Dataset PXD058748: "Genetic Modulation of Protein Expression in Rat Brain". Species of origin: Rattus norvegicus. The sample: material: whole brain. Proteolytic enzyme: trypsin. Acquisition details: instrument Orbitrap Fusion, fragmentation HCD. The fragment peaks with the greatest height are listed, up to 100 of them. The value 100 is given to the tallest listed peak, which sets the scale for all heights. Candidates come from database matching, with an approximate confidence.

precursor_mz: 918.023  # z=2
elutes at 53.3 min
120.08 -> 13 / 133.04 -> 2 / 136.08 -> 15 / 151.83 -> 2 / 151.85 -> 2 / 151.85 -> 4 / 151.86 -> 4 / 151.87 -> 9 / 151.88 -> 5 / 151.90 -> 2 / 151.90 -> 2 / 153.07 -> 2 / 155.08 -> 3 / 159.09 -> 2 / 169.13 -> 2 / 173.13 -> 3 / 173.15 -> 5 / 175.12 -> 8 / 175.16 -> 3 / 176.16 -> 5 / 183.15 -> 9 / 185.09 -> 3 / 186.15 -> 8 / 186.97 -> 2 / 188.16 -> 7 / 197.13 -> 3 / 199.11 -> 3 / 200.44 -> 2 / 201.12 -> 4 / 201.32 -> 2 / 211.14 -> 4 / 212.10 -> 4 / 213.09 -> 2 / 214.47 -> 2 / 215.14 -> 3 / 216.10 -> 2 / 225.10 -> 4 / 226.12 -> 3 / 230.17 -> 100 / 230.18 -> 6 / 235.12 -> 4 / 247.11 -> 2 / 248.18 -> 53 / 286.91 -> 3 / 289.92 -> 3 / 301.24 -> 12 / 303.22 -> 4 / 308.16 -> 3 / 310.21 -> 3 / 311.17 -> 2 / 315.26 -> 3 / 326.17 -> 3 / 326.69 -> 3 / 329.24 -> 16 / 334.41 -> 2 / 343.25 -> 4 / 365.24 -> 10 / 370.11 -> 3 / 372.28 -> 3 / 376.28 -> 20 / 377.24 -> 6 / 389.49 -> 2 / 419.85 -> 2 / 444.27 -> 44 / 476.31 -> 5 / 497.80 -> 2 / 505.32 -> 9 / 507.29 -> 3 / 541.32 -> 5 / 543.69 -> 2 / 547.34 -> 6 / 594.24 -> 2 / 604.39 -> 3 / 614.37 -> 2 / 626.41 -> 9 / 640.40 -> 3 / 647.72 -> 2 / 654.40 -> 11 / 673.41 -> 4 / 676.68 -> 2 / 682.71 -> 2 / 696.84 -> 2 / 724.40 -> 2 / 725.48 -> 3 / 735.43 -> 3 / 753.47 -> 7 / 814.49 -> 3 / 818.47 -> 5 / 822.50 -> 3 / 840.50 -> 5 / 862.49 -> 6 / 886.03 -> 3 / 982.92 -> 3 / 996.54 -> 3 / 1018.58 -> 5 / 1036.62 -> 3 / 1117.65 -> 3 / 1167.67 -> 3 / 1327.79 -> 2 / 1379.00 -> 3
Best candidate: (tmt)-VDPLVSLM(ox)MVEK(tmt)
ID confidence: probable, 95%
Formula: C76[13C]8H145N15[15N]2O23S2
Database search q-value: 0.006
Source protein: 26S proteasome regulatory subunit 8 (Psmc5, P62198)
Position in protein: 131-142
Precursor neutral mass: 1834.031 Da
Residues the ladder does not order: L7-M8
Fragment matches:
- intact tag, 230.17
- a1, 301.24
- int. PLV, 310.21
- int. DPL, 326.17
- b1, 329.24
- y1, 376.28
- b2, 444.27
- y2, 505.32
- b3, 541.32
- y3, 604.39
- a4, 626.41
- b4, 654.40
- a5, 725.48
- y4, 735.43
- b5, 753.47
- y5-CH4SO, 818.47
- b6-H2O, 822.50
- b6, 840.50
- prec-CH4SO(2+), 886.03
- y7-CH4SO, 1018.58
- b8-CH4SO, 1036.62
- y8-CH4SO, 1117.65
- b9-CH4SO, 1167.67
- y10-CH4SO, 1327.79